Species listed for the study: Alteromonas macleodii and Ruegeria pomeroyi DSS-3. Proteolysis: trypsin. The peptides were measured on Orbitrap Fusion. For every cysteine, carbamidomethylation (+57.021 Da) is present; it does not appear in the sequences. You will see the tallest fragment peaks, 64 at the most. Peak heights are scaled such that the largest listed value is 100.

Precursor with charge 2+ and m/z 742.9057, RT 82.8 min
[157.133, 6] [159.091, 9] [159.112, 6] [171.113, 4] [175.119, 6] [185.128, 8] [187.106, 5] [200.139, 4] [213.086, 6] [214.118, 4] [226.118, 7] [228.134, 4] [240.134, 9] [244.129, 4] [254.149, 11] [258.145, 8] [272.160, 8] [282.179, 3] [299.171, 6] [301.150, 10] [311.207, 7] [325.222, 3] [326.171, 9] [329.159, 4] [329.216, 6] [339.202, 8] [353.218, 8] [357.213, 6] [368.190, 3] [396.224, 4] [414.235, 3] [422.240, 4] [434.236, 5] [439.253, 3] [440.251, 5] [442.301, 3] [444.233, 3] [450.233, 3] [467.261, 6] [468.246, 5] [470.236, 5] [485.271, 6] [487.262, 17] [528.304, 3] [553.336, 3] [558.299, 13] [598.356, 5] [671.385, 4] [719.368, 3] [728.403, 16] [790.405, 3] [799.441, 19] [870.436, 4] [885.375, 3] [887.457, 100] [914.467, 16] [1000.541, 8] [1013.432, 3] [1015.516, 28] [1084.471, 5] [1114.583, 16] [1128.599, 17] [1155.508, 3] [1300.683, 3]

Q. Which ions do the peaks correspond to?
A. [(175.12, "y1"), (434.24, "y4"), (719.37, "y7"), (790.41, "y8"), (887.46, "y9"), (444.23, "y9(2+)"), (1000.54, "y10"), (1114.58, "y11"), (1300.68, "y13"), (185.13, "b2"), (272.16, "b3"), (485.27, "b5"), (598.36, "b6"), (870.44, "y9-17"), (254.15, "b3-18"), (353.22, "b4-18"), (467.26, "b5-18"), (468.25, "b5-17"), (157.13, "a2"), (159.11, "SV-28 internal"), (187.11, "SV internal"), (200.14, "NI-28 internal"), (214.12, "VN internal"), (226.12, "PAG internal"), (228.13, "NI internal"), (282.18, "IPA internal"), (301.15, "SVN internal"), (339.20, "IPAG internal"), (396.22, "NIPA internal"), (414.24, "LSVN internal")]

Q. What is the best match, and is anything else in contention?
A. ALSVNIPAGVETGTR - 0.99
Probably mixed in: LGSVLTDAGLAPQSR, charge 2, m/z 742.91; its peaks: b2 171.11, b3 258.15, b4 357.21, y4 487.26, y5 558.30, y6 671.39, y7 728.40, y8 799.44, y9 914.47, y10 1015.52, y11 1128.60